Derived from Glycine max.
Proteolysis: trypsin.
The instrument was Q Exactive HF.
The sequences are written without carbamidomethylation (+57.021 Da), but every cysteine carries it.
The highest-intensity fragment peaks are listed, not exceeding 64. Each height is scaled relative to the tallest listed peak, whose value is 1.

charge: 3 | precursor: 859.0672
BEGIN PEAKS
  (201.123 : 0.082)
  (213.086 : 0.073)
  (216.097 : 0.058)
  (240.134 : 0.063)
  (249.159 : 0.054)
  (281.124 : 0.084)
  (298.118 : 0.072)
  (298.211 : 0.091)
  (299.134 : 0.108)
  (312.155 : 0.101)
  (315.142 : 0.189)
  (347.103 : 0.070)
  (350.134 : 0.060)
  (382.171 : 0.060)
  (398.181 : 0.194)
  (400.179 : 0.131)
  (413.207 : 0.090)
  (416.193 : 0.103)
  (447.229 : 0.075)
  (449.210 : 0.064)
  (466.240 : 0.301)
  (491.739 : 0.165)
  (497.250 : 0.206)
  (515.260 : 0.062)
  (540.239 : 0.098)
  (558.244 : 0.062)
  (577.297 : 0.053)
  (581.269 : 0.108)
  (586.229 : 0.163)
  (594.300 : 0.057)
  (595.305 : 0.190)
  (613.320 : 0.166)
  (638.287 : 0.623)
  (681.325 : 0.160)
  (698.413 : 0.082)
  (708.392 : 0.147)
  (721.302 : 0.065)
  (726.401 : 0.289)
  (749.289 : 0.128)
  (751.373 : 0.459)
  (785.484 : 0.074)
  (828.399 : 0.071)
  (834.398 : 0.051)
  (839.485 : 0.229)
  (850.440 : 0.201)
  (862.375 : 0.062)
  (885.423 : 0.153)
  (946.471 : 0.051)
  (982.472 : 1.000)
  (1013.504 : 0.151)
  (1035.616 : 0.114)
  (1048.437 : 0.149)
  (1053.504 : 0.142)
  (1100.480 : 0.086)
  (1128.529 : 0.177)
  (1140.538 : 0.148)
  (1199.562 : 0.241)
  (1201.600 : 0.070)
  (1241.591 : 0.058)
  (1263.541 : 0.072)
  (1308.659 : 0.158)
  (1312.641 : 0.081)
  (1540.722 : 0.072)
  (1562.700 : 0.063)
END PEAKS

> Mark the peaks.
466.240 -> y3 +QYR; 581.269 -> y4 +D; 638.287 -> y5 +G; 751.373 -> y6 +L; 850.440 -> y7 +V; 1013.504 -> y8 +Y; 1128.529 -> y9 +D; 1199.562 -> y10 +A; 1312.641 -> y11 +I; 315.142 -> b2 +WQ; 416.193 -> b3 +T; 515.260 -> b4 +V; 1100.480 -> b10; 1263.541 -> b11 +Y; 1562.700 -> b14 +IAD; 449.210 -> y3-NH3; 298.118 -> b2-NH3; 398.181 -> b3-H2O; 497.250 -> b4-H2O; 594.300 -> b5-H2O; 240.134 -> int PAA; 347.103 -> int CGE; 350.134 -> int GEY; 586.229 -> int PAACGE

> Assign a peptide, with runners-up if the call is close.
* WQTVPAACGEYIADYVLGDQYR, probability 0.99
Further peaks fit a co-eluting peptide: IPDVTSLIPVPSNTSAPGFSFGNTR (3+, m/z 858.78): 447.229 -> y4; 613.320 -> b6; 681.325 -> y6; 726.401 -> b7; 828.399 -> y7; 839.485 -> b8; 885.423 -> y8; 982.472 -> y9; 1053.504 -> y10; 1140.538 -> y11; 1241.591 -> y12